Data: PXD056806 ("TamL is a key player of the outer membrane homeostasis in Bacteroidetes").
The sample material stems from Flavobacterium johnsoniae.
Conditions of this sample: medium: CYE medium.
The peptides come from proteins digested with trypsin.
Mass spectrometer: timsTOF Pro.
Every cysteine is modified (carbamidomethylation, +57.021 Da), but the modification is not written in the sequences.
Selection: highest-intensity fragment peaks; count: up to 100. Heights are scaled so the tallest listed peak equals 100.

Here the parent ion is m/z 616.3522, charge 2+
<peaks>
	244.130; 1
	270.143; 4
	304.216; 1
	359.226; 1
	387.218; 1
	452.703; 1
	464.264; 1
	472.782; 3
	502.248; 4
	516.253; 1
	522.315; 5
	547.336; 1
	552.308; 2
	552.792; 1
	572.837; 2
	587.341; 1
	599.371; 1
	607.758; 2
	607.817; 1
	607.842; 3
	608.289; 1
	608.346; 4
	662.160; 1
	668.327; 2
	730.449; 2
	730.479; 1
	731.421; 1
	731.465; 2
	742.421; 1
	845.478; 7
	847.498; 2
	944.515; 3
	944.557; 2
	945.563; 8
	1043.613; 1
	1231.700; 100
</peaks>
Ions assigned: 270.143 b(3)-H2O; 359.226 a(4); 387.218 b(4); 464.264 y(8)-NH3^2; 472.782 y(8)^2; 502.248 b(5); 522.315 y(9)^2; 572.837 y(10)^2; 599.371 y(5)-H2O; 607.842 precursor-NH3^2; 608.346 precursor-NH3^2+i; 730.449 y(6); 845.478 y(7); 944.557 y(8); 1043.613 y(9); 1231.700 precursor
Top hit: STVVDIAKDRK
Confidence: 0.99
Modified residues: none | Formula: C52H94N16O18 | Calculated monoisotopic mass: 1230.6932 Da | Precursor mass error: -2.7 ppm | Intensity explained: 79% | Backbone bonds with an ion: 5 of 10 | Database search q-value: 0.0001 | Measured neutral mass: 1230.690 Da | Order not fixed by the main ion series: I6-K11